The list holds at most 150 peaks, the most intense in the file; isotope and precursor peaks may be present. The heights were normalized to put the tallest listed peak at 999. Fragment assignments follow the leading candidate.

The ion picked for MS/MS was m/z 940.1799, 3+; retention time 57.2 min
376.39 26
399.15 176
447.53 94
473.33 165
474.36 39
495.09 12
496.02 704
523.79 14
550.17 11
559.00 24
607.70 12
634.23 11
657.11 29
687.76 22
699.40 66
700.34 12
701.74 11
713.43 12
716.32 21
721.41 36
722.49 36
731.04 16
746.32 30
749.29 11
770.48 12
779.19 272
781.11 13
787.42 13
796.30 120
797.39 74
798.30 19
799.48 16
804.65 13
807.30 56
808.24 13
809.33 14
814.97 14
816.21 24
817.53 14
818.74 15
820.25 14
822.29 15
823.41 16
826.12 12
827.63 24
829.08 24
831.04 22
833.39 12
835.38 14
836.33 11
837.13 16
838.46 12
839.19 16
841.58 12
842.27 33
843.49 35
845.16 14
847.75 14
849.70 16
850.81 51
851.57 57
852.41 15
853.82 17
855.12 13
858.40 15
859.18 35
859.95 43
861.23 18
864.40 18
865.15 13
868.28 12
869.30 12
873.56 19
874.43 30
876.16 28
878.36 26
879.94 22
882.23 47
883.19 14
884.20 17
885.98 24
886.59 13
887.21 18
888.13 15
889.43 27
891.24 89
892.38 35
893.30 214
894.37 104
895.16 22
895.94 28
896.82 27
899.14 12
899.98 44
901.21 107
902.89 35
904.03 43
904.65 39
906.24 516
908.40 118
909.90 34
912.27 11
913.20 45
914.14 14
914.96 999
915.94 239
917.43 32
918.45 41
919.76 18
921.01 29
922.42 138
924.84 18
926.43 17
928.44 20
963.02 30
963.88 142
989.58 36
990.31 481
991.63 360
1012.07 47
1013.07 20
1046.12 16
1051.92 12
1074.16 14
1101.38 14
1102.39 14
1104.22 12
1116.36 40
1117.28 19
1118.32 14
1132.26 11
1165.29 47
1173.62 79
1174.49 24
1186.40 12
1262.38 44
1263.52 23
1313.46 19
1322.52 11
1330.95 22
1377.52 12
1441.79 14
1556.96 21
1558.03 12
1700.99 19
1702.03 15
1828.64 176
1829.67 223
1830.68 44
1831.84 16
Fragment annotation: 473.33 is y(2) +PK(+229.16), 796.30 is y(5) +PPE, 399.15 is y(5)++, 893.30 is y(6) +P, 447.53 is y(6)++, 990.31 is y(7) +P, 496.02 is y(7)++, 1262.38 is y(10) +GSQ, 716.32 is b(2) +(+229.16)-K(+229.16)E, 721.41 is b(9)++, 807.30 is b(11)++ +DG, 850.81 is b(12)++ +S, 1828.64 is b(13) +Q, 914.96 is b(13)++, 963.88 is b(14)++ +P, 1012.07 is b(15)++ +P, 1173.62 is b(18)++ +PPE, 779.19 is b(10)++ or y(5)-NH3, 906.24 is b(13)-H2O++ or b(13)-NH3++, 474.36 is y(2) iso1, 797.39 is y(5) iso1, 894.37 is y(6) iso1, 1263.52 is y(10) iso1, 1829.67 is b(13) iso1
Plausible peptides: {"(+229.16)-K(+229.16)EEAEAPVEDGSQPPPPEPK(+229.16)": 0.90}
Modifications: a TMT 6/10/11-plex tag on the N-terminus, a TMT 6/10/11-plex tag on K1 and a TMT 6/10/11-plex tag on K20
Elemental formula: C116[13C]12H203N26[15N]3O41
Mass error: +6.2 ppm
Intensity explained: 57%
Cleavages seen: 9 of 19
Taxon: Homo sapiens
Cleavage: one end was not made by the enzyme
Order not fixed by the main ion series: K1-E2, E3-E9, P16-E18, P19-K20

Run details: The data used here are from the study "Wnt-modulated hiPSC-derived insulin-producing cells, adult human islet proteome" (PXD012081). The biological material was derived from Homo sapiens. The sample: run type: fraction series; material: hiPSC-derived pancreatic endocrine cells and adult pancreatic islets (mixed in TMT pool); extract: basic pH reversed-phase peptide fraction. Proteolytic enzyme: trypsin. For these measurements the instrument was Orbitrap Fusion and fragmentation was done by CID. Fragment masses are of low resolution, good to about 0.5 m/z.